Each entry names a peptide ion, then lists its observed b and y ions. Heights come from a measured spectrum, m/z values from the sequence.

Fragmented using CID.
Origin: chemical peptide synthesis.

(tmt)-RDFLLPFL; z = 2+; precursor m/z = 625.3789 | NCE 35
<279.1703, 100> <y2>
<376.2231, 410> <y3>
<381.2290, 110> <b4++>
<386.2713, 30> <b1>
<437.7710, 430> <b5++>
<486.2974, 619> <b6++>
<489.3072, 80> <y4>
<501.2982, 200> <b2>
<559.8316, 669> <b7++>
<602.3912, 40> <y5>
<648.3667, 30> <b3>
<749.4596, 30> <y6>
<761.4507, 180> <b4>
<874.5348, 999> <b5>
<1118.6560, 20> <b7>

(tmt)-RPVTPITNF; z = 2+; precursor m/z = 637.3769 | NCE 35
<280.1292, 30> <y2>
<342.2237, 10> <b4++>
<381.1768, 50> <y3>
<386.2713, 70> <b1>
<390.7501, 20> <b5++>
<447.2921, 80> <b6++>
<497.8160, 150> <b7++>
<554.8375, 999> <b8++>
<582.3925, 30> <b3>
<591.3137, 90> <y5>
<683.4402, 70> <b4>
<692.3614, 20> <y6>
<888.4825, 30> <y8>
<893.5770, 190> <b6>
<994.6247, 90> <b7>
<1108.6676, 10> <b8>

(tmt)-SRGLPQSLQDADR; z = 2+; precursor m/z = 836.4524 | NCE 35
<290.1459, 20> <y2>
<317.2022, 20> <b1>
<361.1830, 509> <y3>
<402.6960, 20> <y7++>
<473.3033, 70> <b2>
<476.2100, 20> <y4>
<478.2798, 30> <b7++>
<515.2516, 10> <y9++>
<530.3248, 30> <b3>
<534.8218, 30> <b8++>
<598.8511, 40> <b9++>
<604.2686, 40> <y5>
<643.4089, 90> <b4>
<656.3646, 230> <b10++>
<678.3549, 40> <y12++>
<691.8831, 40> <b11++>
<717.3526, 50> <y6>
<740.4617, 90> <b5>
<749.3966, 619> <b12++>
<804.3846, 519> <y7>
<868.5202, 30> <b6>
<932.4432, 20> <y8>
<955.5522, 20> <b7>
<1029.4960, 120> <y9>
<1068.6364, 40> <b8>
<1142.5801, 10> <y10>
<1196.6949, 50> <b9>
<1199.6014, 170> <y11>
<1311.7218, 909> <b10>
<1382.7589, 20> <b11>
<1497.7859, 999> <b12>

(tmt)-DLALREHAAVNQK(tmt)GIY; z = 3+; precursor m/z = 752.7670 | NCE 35
<345.1971, 139> <b1>
<399.7554, 58> <b5++>
<458.2812, 46> <b2>
<464.2767, 81> <b6++>
<529.3184, 93> <b3>
<532.8062, 128> <b7++>
<561.3295, 35> <y8++>
<568.3247, 174> <b8++>
<596.8480, 23> <y9++>
<603.8433, 198> <b9++>
<642.4024, 93> <b4>
<653.3774, 198> <b10++>
<665.3774, 35> <y10++>
<709.4446, 128> <y4>
<710.3989, 267> <b11++>
<729.8987, 23> <y11++>
<774.4282, 128> <b12++>
<798.5035, 35> <b5>
<807.9493, 46> <y12++>
<837.5032, 81> <y5>
<864.4913, 70> <y13++>
<900.0099, 139> <y14++>
<927.5461, 35> <b6>
<951.5461, 267> <y6>
<953.0572, 23> <b13++>
<956.5519, 488> <y15++>
<981.5679, 12> <b14++>
<1038.1100, 12> <b15++>
<1050.6145, 999> <y7>
<1064.6050, 58> <b7>
<1121.6516, 128> <y8>
<1135.6421, 23> <b8>
<1192.6887, 81> <y9>
<1206.6792, 35> <b9>
<1305.7477, 35> <b10>
<1329.7477, 58> <y10>
<1419.7905, 12> <b11>
<1458.7903, 35> <y11>
<1547.8491, 12> <b12>

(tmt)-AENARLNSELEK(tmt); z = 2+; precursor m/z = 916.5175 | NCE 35
<301.2073, 60> <b1>
<376.2757, 589> <y1>
<430.2499, 150> <b2>
<505.3183, 220> <y2>
<543.2987, 10> <b8++>
<544.2928, 110> <b3>
<607.8200, 100> <b9++>
<609.3562, 50> <y8++>
<615.3300, 80> <b4>
<618.4024, 529> <y3>
<644.8748, 130> <y9++>
<664.3620, 80> <b10++>
<701.8962, 999> <y10++>
<728.8833, 270> <b11++>
<747.4450, 80> <y4>
<766.4175, 70> <y11++>
<771.4311, 210> <b5>
<834.4770, 240> <y5>
<884.5151, 360> <b6>
<948.5200, 190> <y6>
<998.5580, 150> <b7>
<1061.6040, 260> <y7>
<1085.5901, 70> <b8>
<1214.6327, 509> <b9>
<1217.7051, 60> <y8>
<1288.7422, 70> <y9>
<1327.7168, 180> <b10>
<1402.7852, 140> <y10>
<1456.7593, 749> <b11>
<1531.8278, 50> <y11>

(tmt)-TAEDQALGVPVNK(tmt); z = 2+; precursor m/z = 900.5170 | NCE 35
<331.2179, 30> <b1>
<376.2757, 60> <y1>
<402.2550, 20> <b2>
<490.3187, 100> <y2>
<531.2976, 50> <b3>
<589.3871, 10> <y3>
<646.3245, 410> <b4>
<686.4398, 999> <y4>
<774.3831, 90> <b5>
<785.5082, 60> <y5>
<842.5297, 250> <y6>
<845.4202, 160> <b6>
<955.6138, 100> <y7>
<958.5043, 210> <b7>
<1015.5258, 180> <b8>
<1026.6509, 60> <y8>
<1114.5941, 619> <b9>
<1154.7095, 180> <y9>
<1269.7365, 60> <y10>
<1310.7153, 40> <b11>
<1398.7791, 20> <y11>
<1424.7583, 30> <b12>
<1469.8162, 20> <y12>

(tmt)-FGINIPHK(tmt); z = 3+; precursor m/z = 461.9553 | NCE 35
<257.1710, 280> <y2++>
<305.6974, 999> <y3++>
<376.2757, 300> <y1>
<377.2386, 50> <b1>
<434.2601, 70> <b2>
<504.7950, 50> <b7++>
<513.3347, 270> <y2>
<547.3442, 70> <b3>
<610.3874, 529> <y3>
<661.3871, 490> <b4>
<774.4711, 430> <b5>

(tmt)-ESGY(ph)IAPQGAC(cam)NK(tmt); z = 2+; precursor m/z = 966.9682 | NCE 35
<359.2128, 120> <b1>
<376.2757, 70> <y1>
<446.2448, 60> <b2>
<490.3187, 60> <y2>
<502.2632, 10> <y7++>
<503.2663, 60> <b3>
<650.3493, 130> <y3>
<721.3864, 70> <y4>
<744.3494, 20> <y11++>
<746.2960, 180> <b4>
<778.4079, 240> <y5>
<859.3800, 320> <b5>
<906.4665, 50> <y6>
<930.4171, 779> <b6>
<1003.5192, 999> <y7>
<1027.4698, 10> <b7>
<1074.5564, 350> <y8>
<1155.5284, 120> <b8>
<1187.6404, 110> <y9>
<1212.5499, 30> <b9>
<1283.5870, 70> <b10>
<1430.6700, 20> <y10>
<1443.6177, 20> <b11>
<1487.6915, 50> <y11>
<1557.6606, 70> <b12>
<1574.7235, 90> <y12>

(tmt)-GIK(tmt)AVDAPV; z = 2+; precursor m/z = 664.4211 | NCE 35
<215.1390, 20> <y2>
<400.2757, 10> <b2>
<414.7890, 20> <b4++>
<464.7869, 60> <y7++>
<521.8367, 999> <b6++>
<557.3552, 220> <b7++>
<605.8817, 50> <b8++>
<928.5665, 10> <y7>
<1042.6661, 30> <b6>
<1113.7032, 40> <b7>

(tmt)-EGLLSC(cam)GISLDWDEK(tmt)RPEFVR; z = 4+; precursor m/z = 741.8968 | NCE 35
<359.2128, 30> <b1>
<387.5749, 150> <y7+++>
<416.2343, 30> <b2>
<421.2558, 50> <y3>
<430.5891, 340> <y8+++>
<468.9314, 20> <y9+++>
<529.3184, 190> <b3>
<530.9578, 999> <y10+++>
<550.2984, 20> <y4>
<580.8587, 40> <y7++>
<606.9949, 50> <y12+++>
<636.0056, 50> <y13+++>
<642.4024, 180> <b4>
<645.3800, 110> <y8++>
<647.3511, 100> <y5>
<673.7002, 30> <y14+++>
<692.7074, 90> <y15+++>
<702.8935, 40> <y9++>
<729.4344, 110> <b5>
<773.4120, 80> <b16+++>
<775.0616, 20> <y17+++>
<795.9331, 210> <y10++>
<805.7629, 10> <b17+++>
<812.7563, 40> <y18+++>
<848.7772, 120> <b18+++>
<850.4510, 30> <y19+++>
<853.4466, 60> <y11++>
<869.4581, 80> <y20+++>
<889.4651, 80> <b6>
<897.7999, 30> <b19+++>
<909.9886, 120> <y12++>
<930.8228, 190> <b20+++>
<946.4865, 180> <b7>
<953.5046, 390> <y13++>
<1010.0467, 30> <y14++>
<1038.5574, 130> <y15++>
<1059.5706, 30> <b8>
<1118.5728, 50> <y16++>
<1146.6027, 10> <b9>
<1162.0887, 60> <y17++>
<1218.6307, 10> <y18++>
<1374.7136, 140> <b11>
<1675.8199, 40> <b13>
<1804.8624, 10> <b14>

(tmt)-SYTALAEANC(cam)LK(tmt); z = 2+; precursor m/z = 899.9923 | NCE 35
<317.2022, 70> <b1>
<376.2757, 360> <y1>
<480.2656, 130> <b2>
<489.3598, 110> <y2>
<581.3132, 260> <b3>
<609.8394, 20> <y9++>
<649.3904, 150> <y3>
<652.3503, 500> <b4>
<763.4333, 290> <y4>
<765.4344, 609> <b5>
<834.4705, 529> <y5>
<836.4716, 999> <b6>
<963.5131, 430> <y6>
<965.5141, 490> <b7>
<1034.5502, 599> <y7>
<1036.5513, 260> <b8>
<1147.6343, 320> <y8>
<1150.5941, 90> <b9>
<1218.6714, 210> <y9>
<1310.6249, 70> <b10>
<1319.7190, 200> <y10>
<1423.7089, 120> <b11>
<1482.7823, 100> <y11>

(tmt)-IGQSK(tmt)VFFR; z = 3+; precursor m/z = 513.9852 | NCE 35
<175.1190, 160> <y1>
<322.1874, 40> <y2>
<343.2543, 130> <b1>
<400.2757, 40> <b2>
<463.2947, 30> <y5++>
<469.2558, 70> <y3>
<486.8158, 599> <b5++>
<506.8107, 40> <y6++>
<528.3343, 50> <b3>
<536.3500, 639> <b6++>
<568.3242, 50> <y4>
<570.8400, 20> <y7++>
<599.3507, 669> <y8++>
<609.8842, 859> <b7++>
<615.3663, 30> <b4>
<683.4184, 999> <b8++>
<1197.6942, 20> <y8>

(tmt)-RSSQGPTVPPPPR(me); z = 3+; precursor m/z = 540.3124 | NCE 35
<189.1346, 30> <y1>
<237.1553, 10> <b2++>
<240.6501, 80> <y4++>
<280.6713, 10> <b3++>
<286.1874, 20> <y2>
<289.1765, 300> <y5++>
<344.7006, 30> <b4++>
<373.2113, 50> <b5++>
<383.2401, 110> <y3>
<421.7377, 40> <b6++>
<472.2616, 549> <b7++>
<480.2929, 250> <y4>
<521.7958, 999> <b8++>
<530.3009, 20> <y10++>
<560.3354, 40> <b3>
<570.3221, 80> <b9++>
<577.3456, 949> <y5>
<618.8485, 70> <b10++>
<667.3749, 50> <b11++>
<676.4141, 50> <y6>
<688.3940, 20> <b4>
<715.9013, 30> <b12++>
<745.4154, 30> <b5>
<777.4617, 20> <y7>
<874.5145, 20> <y8>
<931.5359, 10> <y9>
<943.5159, 50> <b7>
<1042.5842, 130> <b8>

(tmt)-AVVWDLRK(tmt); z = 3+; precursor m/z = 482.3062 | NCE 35
<323.2341, 999> <y3++>
<376.2757, 40> <y1>
<400.2757, 10> <b2>
<499.3441, 20> <b3>
<645.4609, 40> <y3>
<800.4504, 330> <b5>